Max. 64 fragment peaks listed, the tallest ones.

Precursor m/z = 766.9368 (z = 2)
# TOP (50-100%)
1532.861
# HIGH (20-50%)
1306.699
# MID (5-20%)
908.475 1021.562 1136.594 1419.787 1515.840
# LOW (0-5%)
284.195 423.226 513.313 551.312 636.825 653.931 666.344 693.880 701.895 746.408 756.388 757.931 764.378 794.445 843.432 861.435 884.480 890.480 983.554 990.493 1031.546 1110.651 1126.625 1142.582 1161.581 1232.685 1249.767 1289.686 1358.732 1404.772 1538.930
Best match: IIGIDLNKDKFEK
Match confidence: secure
Mass error: -1.3 ppm; Share of listed intensity explained: 83%; Protein match: All-trans-retinol dehydrogenase [NAD(+)] ADH7 (ADH7, P40394); Location: 231-243; Species: Homo sapiens; Neutral mass: 1531.859 Da; Order taken from the database: F11-E12
What each peak is:
* 284.20 = b(3)
* 423.23 = y(3)
* 551.31 = y(4)
* 666.34 = y(5)
* 693.88 = b(12)++
* 701.90 = y(12)-NH3++
* 757.93 = precursor-H2O++
* 794.45 = y(6)
* 890.48 = y(7)-H2O
* 908.48 = y(7)
* 1021.56 = y(8)
* 1110.65 = b(10)
* 1136.59 = y(9)
* 1289.69 = y(11)-NH3
* 1306.70 = y(11)
* 1419.79 = y(12)
* 1532.86 = precursor

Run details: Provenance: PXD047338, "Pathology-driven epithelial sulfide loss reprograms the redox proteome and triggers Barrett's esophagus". Sample source (organism): Homo sapiens. Experimental condition: material: esophageal biopsy. Peptides were produced with trypsin as the protease. Acquisition was done on timsTOF Pro 2.